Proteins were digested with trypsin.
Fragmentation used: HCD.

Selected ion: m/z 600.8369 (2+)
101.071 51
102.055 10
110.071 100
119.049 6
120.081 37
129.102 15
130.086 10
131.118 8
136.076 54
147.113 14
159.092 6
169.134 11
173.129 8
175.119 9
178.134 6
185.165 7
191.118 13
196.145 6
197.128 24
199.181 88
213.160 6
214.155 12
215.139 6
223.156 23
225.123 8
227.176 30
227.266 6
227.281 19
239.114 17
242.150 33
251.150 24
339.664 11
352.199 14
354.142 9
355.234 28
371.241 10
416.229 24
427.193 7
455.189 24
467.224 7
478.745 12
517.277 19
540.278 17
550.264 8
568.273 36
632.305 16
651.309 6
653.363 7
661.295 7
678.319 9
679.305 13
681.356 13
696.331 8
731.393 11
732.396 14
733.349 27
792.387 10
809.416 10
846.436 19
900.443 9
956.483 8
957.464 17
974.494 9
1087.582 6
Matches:
  ILQITDTHLF - near certain, 99%
Modifications: none
Molecular formula: C56H89N13O16
Calculated monoisotopic mass: 1199.6550 Da
Intensity explained: 49%
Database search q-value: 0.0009
Measured neutral mass: 1199.659 Da
Fragment matches:
101.071 51 imm. Q
102.055 10 ?
110.071 100 imm. H
119.049 6 ?
120.081 37 imm. F
129.102 15 ?
130.086 10 ?
131.118 8 ?
136.076 54 ?
147.113 14 ?
159.092 6 ?
169.134 11 ?
173.129 8 ?
175.119 9 ?
178.134 6 ?
185.165 7 ?
191.118 13 ?
196.145 6 ?
197.128 24 ?
199.181 88 a2
213.160 6 ?
214.155 12 ?
215.139 6 ?
223.156 23 ?
225.123 8 ?
227.176 30 b2
227.266 6 ?
227.281 19 ?
239.114 17 ?
242.150 33 ?
251.150 24 ?
339.664 11 ?
352.199 14 THL internal
354.142 9 DTH internal
355.234 28 b3
371.241 10 ?
416.229 24 y3
427.193 7 ?
455.189 24 TDTH internal
467.224 7 DTHL internal
478.745 12 y8-H2O++
517.277 19 y4
540.278 17 ?
550.264 8 ?
568.273 36 ?
632.305 16 y5
651.309 6 ?
653.363 7 ?
661.295 7 ?
678.319 9 ?
679.305 13 ?
681.356 13 ?
696.331 8 ?
731.393 11 ?
732.396 14 ?
733.349 27 y6
792.387 10 ?
809.416 10 ?
846.436 19 y7
900.443 9 ?
956.483 8 y8-H2O
957.464 17 y8-NH3
974.494 9 y8
1087.582 6 y9